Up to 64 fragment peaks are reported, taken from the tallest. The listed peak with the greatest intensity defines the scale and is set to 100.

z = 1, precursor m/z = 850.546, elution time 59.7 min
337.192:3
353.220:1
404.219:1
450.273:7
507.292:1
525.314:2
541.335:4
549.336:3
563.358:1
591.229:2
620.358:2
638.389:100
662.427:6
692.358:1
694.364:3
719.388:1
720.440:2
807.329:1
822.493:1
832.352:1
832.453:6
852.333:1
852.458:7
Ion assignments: 638.389 [y7], 450.273 [internal-PPAAL], 662.427 [b7], 541.335 [y6], 337.192 [internal-PPAA], 549.336 [b6], 353.220 [internal-PAAL], 507.292 [internal-PPAALG]
Candidate: LVPPAALGL [95%]
Bonds covered: 4 of 8; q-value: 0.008; From protein: Anaphase-promoting complex subunit 2 (ANAPC2, Q9UJX6); Location: 31-39; Order not fixed by the main ion series: L1-V2, P4-A6, G8-L9

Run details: The sample derives from Homo sapiens. Sample details: material: pancreatic islets; clinical group: non-diabetic donor; treatment: none (untreated); extract: HLA class I-bound peptides (W6/32 immunoprecipitation). Take into account that no protease digestion was applied to these peptides. MS instrument: timsTOF SCP.